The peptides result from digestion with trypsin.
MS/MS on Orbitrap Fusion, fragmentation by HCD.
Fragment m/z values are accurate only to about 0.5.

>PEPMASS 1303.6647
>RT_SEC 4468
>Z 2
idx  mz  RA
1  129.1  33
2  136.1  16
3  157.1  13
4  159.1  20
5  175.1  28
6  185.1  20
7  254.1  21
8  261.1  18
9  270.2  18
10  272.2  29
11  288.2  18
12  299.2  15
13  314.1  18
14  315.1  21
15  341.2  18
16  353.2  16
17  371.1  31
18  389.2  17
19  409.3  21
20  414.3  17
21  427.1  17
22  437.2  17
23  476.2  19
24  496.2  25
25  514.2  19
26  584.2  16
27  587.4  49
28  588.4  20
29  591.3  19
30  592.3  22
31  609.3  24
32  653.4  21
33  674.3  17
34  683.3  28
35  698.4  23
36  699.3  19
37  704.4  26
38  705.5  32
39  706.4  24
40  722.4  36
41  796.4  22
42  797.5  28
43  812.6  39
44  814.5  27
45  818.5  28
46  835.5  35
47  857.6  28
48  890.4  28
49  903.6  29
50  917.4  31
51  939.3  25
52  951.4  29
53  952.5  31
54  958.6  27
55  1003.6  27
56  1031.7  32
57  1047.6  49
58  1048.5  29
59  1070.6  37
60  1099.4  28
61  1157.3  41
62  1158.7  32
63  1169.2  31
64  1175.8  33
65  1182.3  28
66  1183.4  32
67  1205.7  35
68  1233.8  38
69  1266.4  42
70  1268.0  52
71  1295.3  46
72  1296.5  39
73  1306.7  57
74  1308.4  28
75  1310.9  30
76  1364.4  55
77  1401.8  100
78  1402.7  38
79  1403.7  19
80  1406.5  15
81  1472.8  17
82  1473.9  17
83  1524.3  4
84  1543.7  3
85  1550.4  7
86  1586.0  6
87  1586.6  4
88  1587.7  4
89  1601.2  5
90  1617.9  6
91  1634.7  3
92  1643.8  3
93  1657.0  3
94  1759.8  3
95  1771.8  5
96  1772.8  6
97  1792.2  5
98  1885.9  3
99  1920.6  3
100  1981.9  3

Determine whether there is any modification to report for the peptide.
No, there is none to report.

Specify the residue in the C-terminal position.
Residue: lysine (K).

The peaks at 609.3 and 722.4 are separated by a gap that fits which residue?
The two peaks differ by 113.1; this matches leucine or isoleucine (L/I), residue mass 113.1.

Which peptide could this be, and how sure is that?
1) YMNSLLIGELAPEQPSFEPTKNK 99%

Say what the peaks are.
y1-H2O = 129.1 | y2 = 261.1 | y3 = 389.2 | b3 = 409.3 | b4 = 496.2 | y5 = 587.4 | y5 isotope = 588.4 | b5-H2O = 591.3 | b5-NH3 = 592.3 | b5 = 609.3 | y6-H2O = 698.4 | b6-H2O = 704.4 | b6-NH3 = 705.5 | b6 = 722.4 | b7-NH3 = 818.5 | b7 = 835.5 | b9-H2O = 1003.6 | y9 = 1047.6 | y9 isotope = 1048.5 | y10 = 1175.8 | b11 = 1205.7 | y12 = 1401.8 | y12 isotope = 1402.7 | y13 = 1472.8 | y13 isotope = 1473.9 | y14 = 1586.0 | b15 = 1657.0 | y16 = 1771.8

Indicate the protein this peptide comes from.
Acyl-CoA (8-3)-desaturase (Fads1, Q920L1), residues 87 to 109.

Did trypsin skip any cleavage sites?
Cleavage did not occur after K21; the total is 1.

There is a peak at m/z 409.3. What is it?
That peak, m/z 409.3, is b3: the first 3 residues (YMN), charge 1+.

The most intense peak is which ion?
m/z 1401.8 is assigned as y12, that is, the last 12 residues (PEQPSFEPTKNK), charge 1+.